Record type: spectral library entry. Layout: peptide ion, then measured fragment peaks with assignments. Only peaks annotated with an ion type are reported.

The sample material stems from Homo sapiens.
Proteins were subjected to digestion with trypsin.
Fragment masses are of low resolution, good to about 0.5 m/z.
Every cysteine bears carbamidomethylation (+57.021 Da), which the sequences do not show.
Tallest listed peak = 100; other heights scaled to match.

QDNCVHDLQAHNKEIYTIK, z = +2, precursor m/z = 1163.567
#1 1042.29,100.0 y17^2
#2 1145.89,96.5 y9
#3 1090.83,46.8 b18^2 or y18-18^2
#4 852.34,43.4 b7-17
#5 1457.80,35.5 y12
#6 1458.76,33.9 y12 M+1
#7 853.43,20.8 b7-17 M+1
#8 1216.67,14.9 y10
#9 1785.76,14.5 b15-17
#10 1573.80,14.4 y13 M+1
#11 1572.72,14.4 y13
#12 737.38,13.6 b6-17
#13 851.35,12.8 b7-18
#14 1008.60,12.8 y8
#15 766.52,12.5 y6
#16 894.54,12.4 y7
#17 1786.82,11.4 b15-17 M+1
#18 524.39,10.4 y4
#19 1415.49,10.3 b12-17
#20 1217.74,10.3 y10 M+1
#21 982.56,9.6 b8
#22 965.41,9.5 b8-17
#23 1948.86,8.9 b16-17
#24 637.55,8.3 y5
#25 1949.97,7.8 b16-17 M+1
#26 966.57,7.3 b8-17 M+1
#27 1301.52,6.9 b11-17
Reliability: confident, 99%

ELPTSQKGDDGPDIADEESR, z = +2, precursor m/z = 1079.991
#1 1088.50,100.0 y10
#2 959.23,99.3 y18^2
#3 819.44,71.5 y7
#4 1089.54,49.2 y10 M+1
#5 1375.65,43.0 y13
#6 1203.57,41.3 y11
#7 1376.61,36.8 y13 M+1
#8 820.40,36.7 y7 M+1
#9 520.30,31.2 y4
#10 1204.61,30.2 y11 M+1
#11 1015.73,26.8 y19^2
#12 706.42,26.7 y6
#13 1639.73,24.8 b16
#14 938.60,14.2 b9-18
#15 1323.70,13.1 b13-17
#16 956.59,13.0 b9
#17 1621.71,10.2 b16-18
#18 752.70,9.2 y14^2
#19 1640.91,9.2 b16 M+1
#20 1897.80,8.7 b18
#21 1879.84,7.9 b18-18
#22 1503.77,7.8 y14
#23 707.36,7.1 y6 M+1
#24 1340.75,5.9 b13
#25 1341.69,5.7 b13 M+1
#26 1324.70,5.6 b13-17 M+1
Reliability: confident, 99%

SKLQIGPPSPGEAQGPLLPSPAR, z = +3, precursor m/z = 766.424
#1 527.36,100.0 y5
#2 886.29,84.2 b18^2
#3 864.82,62.8 y18^2
#4 907.55,46.6 y9
#5 850.67,45.6 y8
#6 724.64,41.7 b15^2 or b7
#7 528.39,39.2 y5 M+1
#8 836.29,38.0 y17^2
#9 695.29,33.7 y14^2
#10 640.47,31.7 y6
#11 570.35,17.9 b5
#12 787.85,16.3 y16^2
#13 1447.84,14.6 b15
#14 627.50,14.1 b6
#15 509.37,12.0 y5-18
#16 1035.86,10.6 y10
#17 618.39,8.0 y12^2
#18 454.33,7.7 y9^2
#19 571.39,7.2 b5 M+1
#20 1448.83,6.4 b15 M+1
#21 1390.82,6.0 b14
#22 1391.78,5.9 b14 M+1
#23 426.00,5.7 y8^2
#24 1262.73,4.6 b13
Reliability: confident, 99%